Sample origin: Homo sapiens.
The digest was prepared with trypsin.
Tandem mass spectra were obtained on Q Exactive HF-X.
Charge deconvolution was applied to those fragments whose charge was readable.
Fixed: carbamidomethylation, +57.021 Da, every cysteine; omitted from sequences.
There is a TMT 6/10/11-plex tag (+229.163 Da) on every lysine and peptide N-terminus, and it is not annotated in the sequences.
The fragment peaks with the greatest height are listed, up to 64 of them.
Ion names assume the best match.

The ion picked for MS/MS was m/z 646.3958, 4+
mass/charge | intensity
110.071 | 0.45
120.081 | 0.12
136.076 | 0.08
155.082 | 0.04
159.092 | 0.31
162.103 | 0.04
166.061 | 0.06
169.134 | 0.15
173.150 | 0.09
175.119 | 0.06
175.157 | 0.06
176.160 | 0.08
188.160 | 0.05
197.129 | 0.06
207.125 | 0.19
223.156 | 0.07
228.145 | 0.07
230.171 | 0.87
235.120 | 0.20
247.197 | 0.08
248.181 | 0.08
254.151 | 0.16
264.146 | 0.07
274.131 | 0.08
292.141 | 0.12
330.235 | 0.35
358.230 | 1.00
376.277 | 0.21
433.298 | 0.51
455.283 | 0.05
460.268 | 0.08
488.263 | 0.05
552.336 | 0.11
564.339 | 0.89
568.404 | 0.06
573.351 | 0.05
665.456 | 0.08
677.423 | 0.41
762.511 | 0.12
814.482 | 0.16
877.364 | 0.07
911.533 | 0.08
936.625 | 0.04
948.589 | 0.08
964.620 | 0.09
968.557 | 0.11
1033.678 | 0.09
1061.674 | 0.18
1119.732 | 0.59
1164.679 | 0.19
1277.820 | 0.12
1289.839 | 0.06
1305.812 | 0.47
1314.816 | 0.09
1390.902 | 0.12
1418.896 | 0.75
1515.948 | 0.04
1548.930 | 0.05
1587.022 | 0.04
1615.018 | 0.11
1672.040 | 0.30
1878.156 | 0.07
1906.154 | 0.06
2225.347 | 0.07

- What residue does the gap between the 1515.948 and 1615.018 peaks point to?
  A gap of 99.070 fits valine (V), residue mass 99.068.

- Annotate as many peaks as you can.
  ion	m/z
y(1)	376.277
y(2)	433.298
y(3)	564.339
y(4)	677.423
y(5)	814.482
y(6)	911.533
y(7)	968.557
y(9)	1164.679
y(16)	2225.347
b(1)	358.230
b(2)	455.283
b(3)	552.336
b(6)	1119.732
b(7)	1305.812
b(8)	1418.896
b(9)	1515.948
b(10)	1615.018
b(11)	1672.040
b(13)	1906.154
a(1)	330.235
a(7)	1277.820
a(8)	1390.902
a(10)	1587.022
a(13)	1878.156
GP internal	155.082
PV-28 internal	169.134
PV internal	197.129
PH-28 internal	207.125
PH internal	235.120
PVG internal	254.151
GPH internal	292.141
PVGPH internal	488.263
PLK internal	568.404
PPLK internal	665.456
PPPLK internal	762.511
PPPLKW internal	948.589
PPLKWL internal	964.620
immonium H	110.071
immonium W	159.092
intact tag	230.171

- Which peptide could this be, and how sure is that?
  QPPPLKWLPVGPHIMGK
P(correct): 0.99